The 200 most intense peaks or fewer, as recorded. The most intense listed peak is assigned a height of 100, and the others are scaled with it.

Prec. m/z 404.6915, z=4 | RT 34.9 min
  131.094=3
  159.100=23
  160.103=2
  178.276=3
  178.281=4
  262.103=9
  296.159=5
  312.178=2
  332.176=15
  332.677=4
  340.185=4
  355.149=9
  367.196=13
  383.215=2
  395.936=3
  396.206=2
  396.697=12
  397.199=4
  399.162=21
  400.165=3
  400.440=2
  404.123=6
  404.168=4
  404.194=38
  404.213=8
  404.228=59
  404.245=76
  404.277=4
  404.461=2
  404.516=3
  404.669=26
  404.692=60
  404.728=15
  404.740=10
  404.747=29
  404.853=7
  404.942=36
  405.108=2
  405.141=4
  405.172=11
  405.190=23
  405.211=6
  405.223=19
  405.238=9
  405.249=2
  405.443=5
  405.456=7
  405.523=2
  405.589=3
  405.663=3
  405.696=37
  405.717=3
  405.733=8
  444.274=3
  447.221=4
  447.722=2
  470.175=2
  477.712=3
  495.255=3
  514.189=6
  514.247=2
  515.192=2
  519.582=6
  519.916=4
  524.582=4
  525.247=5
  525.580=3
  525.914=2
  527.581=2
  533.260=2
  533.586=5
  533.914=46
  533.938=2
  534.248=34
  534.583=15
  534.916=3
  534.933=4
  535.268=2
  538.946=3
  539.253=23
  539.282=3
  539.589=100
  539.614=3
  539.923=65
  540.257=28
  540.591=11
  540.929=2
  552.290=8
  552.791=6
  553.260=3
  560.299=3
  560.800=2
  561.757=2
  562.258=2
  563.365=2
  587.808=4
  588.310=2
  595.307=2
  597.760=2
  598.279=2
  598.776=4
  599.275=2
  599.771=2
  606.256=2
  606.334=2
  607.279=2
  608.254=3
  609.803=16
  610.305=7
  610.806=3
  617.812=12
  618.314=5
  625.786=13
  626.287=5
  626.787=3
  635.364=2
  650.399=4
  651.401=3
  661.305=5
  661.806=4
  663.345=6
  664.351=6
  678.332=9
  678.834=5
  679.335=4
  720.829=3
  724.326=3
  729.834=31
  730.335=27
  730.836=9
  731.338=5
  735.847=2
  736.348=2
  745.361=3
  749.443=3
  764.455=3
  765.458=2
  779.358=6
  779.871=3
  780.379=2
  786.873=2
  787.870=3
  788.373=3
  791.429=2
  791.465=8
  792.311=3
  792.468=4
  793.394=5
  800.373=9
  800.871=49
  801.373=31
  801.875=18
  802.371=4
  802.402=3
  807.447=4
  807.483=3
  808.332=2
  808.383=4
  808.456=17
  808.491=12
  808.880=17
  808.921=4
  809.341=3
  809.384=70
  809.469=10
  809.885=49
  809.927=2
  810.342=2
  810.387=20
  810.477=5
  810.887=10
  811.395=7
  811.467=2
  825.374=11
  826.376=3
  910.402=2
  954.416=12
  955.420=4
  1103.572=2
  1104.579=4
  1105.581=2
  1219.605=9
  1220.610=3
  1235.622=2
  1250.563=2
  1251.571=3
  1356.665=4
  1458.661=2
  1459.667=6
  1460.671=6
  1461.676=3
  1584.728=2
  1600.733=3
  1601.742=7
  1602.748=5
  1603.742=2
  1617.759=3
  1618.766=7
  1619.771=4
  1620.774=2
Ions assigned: 159.100 z1, 160.103 z1 M+1, 262.103 c2, 296.159 z2, 312.178 y2, 332.176 z6++, 332.677 z6++ M+1, 367.196 z3, 383.215 y3, 396.697 z7++, 397.199 z7++ M+1, 399.162 c3, 400.165 c3 M+1, 404.692 precursor++++, 447.221 z8++, 447.722 z8++ M+1, 477.712 c8++, 495.255 z4, 514.189 c4, 515.192 c4 M+1, 539.253 precursor+++, 552.290 z10++, 552.791 z10++ M+1, 561.757 c10++, 562.258 c10++ M+1, 609.803 z11++, 610.305 z11++ M+1, 610.806 z11++ M+2, 625.786 c11++, 626.287 c11++ M+1, 626.787 c11++ M+2, 661.305 c12++, 661.806 c12++ M+1, 663.345 z6, 664.351 z6+H, 678.332 z12++, 678.834 z12++ M+1, 679.335 z12++ M+2, 724.326 c6, 729.834 c13++, 730.335 c13++ M+1, 730.836 c13++ M+2, 731.338 c13++ M+3, 735.847 z13++, 736.348 z13++ M+1, 793.394 z7+H, 825.374 c7, 826.376 c7 M+1, 954.416 c8, 955.420 c8 M+1, 1103.572 z10, 1104.579 z10+H, 1105.581 z10+H M+1, 1219.605 z11+H, 1220.610 z11+H M+1, 1250.563 c11, 1251.571 c11 M+1, 1356.665 z12+H, 1458.661 c13
Rank 1: EDHDLPTEAPQAHR (very strong)
PTMs: none
Chemical formula: C67H102N22O25
Theoretical neutral mass: 1614.7386 Da
Backbone bonds with an ion: 11 of 13
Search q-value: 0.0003
Source protein: Autism susceptibility gene 2 protein homolog (Auts2, A0A087WPF7)
Residues: 988-1001
Order taken from the database: L5-P6, A9-P10

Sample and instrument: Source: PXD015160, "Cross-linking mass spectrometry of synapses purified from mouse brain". Species of origin: Mus musculus. The sample: material: hippocampal synaptosomes; treatment: DSSO cross-linking. Peptides were generated by digestion with trypsin. The measurements used LTQ Orbitrap as the mass spectrometer and ETD for fragmentation.